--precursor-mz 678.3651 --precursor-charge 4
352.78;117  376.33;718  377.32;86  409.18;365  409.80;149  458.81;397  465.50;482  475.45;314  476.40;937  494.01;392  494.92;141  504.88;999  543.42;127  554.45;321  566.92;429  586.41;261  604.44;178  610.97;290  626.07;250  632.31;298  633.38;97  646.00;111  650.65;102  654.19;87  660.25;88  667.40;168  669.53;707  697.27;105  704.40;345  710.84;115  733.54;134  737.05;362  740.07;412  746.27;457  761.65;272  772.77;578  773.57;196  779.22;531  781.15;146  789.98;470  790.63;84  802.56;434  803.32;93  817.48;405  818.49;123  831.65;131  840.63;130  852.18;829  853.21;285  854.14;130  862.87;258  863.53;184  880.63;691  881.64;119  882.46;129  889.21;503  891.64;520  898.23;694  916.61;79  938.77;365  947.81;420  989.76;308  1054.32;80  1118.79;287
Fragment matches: 376.33 (y1); 475.45 (y2); 604.44 (y3); 610.97 (y9^2); 710.84 (y11^2); 761.65 (y12^2); 789.98 (y13^2); 840.63 (y14^2); 898.23 (y15^2); 947.81 (y16^2); 704.40 (b5); 817.48 (b6); 916.61 (b7); 646.00 (b11^2); 746.27 (b13^2); 802.56 (b14^2); 852.18 (b15^2); 880.63 (b16^2); 1054.32 (b19^2); 1118.79 (b20^2); 586.41 (y3-H2O); 781.15 (y13-H2O^2); 737.05 (b13-H2O^2); 476.40 (a3 or y6^2); 377.32 (y1 M+1); 818.49 (b6 M+1)
Proposed peptide: [TMT6plex]-GGC[Carbamidomethyl]EAIVDTGTSLLVGPVEEVK[TMT6plex] with a sodium ion in place of a proton (+21.982 Da); the site is not settled - high

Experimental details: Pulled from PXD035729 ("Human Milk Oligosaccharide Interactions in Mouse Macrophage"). Source organism: Mus musculus. Sample conditions: strain: RAW 264.7; material: macrophage cells; extract: streptavidin enrichment of probe-crosslinked proteins. The digestion used trypsin. The method of fragmentation was CID. The fragment scans are low resolution (about ±0.5 m/z).